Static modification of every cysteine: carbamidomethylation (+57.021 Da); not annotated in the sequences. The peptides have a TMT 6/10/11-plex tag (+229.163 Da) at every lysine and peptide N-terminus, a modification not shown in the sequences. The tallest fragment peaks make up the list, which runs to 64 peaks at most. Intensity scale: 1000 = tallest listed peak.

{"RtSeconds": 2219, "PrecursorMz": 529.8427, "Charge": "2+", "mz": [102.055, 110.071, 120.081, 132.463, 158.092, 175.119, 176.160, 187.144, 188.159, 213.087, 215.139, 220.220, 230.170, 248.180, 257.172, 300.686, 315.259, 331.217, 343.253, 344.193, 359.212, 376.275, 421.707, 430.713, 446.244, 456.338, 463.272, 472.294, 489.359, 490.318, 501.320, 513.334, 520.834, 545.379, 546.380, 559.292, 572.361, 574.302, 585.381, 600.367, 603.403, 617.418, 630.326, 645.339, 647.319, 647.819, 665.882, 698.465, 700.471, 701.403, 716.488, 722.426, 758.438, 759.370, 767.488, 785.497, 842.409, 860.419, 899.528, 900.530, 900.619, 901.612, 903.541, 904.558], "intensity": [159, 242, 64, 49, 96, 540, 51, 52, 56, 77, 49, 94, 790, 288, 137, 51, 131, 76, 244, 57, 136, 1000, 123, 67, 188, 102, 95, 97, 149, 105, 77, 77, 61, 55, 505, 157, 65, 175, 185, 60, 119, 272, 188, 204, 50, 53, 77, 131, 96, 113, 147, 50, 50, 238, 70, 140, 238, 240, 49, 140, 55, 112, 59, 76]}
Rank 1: ELIISVR
Chance of being right: 0.75
Runners-up: none
Peak assignments:
  175.12 y1
  700.47 y6
  359.21 b1
  472.29 b2
  585.38 b3
  698.47 b4
  785.50 b5
  158.09 y1-17
  344.19 y3-17
  767.49 b5-18
  331.22 a1
  520.83 prec-18^2
  102.06 Imm-E
  230.17 tag ion

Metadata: The sample analysed here came from Oceanidesulfovibrio marinus. Cells lysed by sonication in 8 M urea; reduced, alkylated, trypsin digested; TMT labelled, pooled; high-pH reverse-phase fractionation; nanoLC-MS/MS on Q Exactive Plus, NSI positive mode, data-dependent acquisition. Conditions of this sample: run type: fraction series; strain: CS1; material: cells. Enzyme used for proteolysis: trypsin. These are HCD spectra acquired on Q Exactive Plus.